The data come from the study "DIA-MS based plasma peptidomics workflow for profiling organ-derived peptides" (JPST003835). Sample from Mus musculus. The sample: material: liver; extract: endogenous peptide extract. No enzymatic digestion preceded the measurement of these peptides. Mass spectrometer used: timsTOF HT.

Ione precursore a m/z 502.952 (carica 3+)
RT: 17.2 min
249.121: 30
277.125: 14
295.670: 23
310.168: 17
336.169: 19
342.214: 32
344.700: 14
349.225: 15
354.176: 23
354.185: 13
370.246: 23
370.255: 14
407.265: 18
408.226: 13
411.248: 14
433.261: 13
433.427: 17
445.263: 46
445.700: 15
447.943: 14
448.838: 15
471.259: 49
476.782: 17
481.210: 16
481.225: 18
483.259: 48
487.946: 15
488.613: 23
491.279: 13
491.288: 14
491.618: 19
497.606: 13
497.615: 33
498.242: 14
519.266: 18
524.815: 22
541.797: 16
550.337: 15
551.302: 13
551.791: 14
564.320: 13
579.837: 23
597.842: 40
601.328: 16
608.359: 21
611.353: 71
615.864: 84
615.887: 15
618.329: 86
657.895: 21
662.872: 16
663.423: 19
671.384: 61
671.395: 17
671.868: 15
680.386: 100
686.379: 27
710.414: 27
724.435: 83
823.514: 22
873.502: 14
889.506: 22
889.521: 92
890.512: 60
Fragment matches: 407.265: y3 +KLF | 663.423: y5 +KQ | 889.521: y7 +PE | 445.263: y7++ | 615.864: y10++ +NKV | 680.386: y11++ +E | 277.125: b2 +FE | 519.266: b4 +NK | 618.329: b5 +V | 671.384: b11++ | 550.337: y9-NH3++ | 671.868: y11-NH3++ | 541.797: b9-H2O++ | 662.872: b11-NH3++ | 249.121: a2 | 342.214: internal-NKV | 370.246: internal-QKL | 471.259: internal-ENKV | 483.259: internal-PEKQ | 611.353: internal-PEKQK | 724.435: internal-PEKQKL
Sequence: FENKVPEKQKLF
Confidence in the match: 99%
Other contenders: none in contention
Modifications: none
Theoretical neutral mass: 1505.8242 Da
Share of listed intensity explained: 53%
Backbone bonds with an ion: 7 of 11
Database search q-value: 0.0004
Precursor neutral mass: 1505.834 Da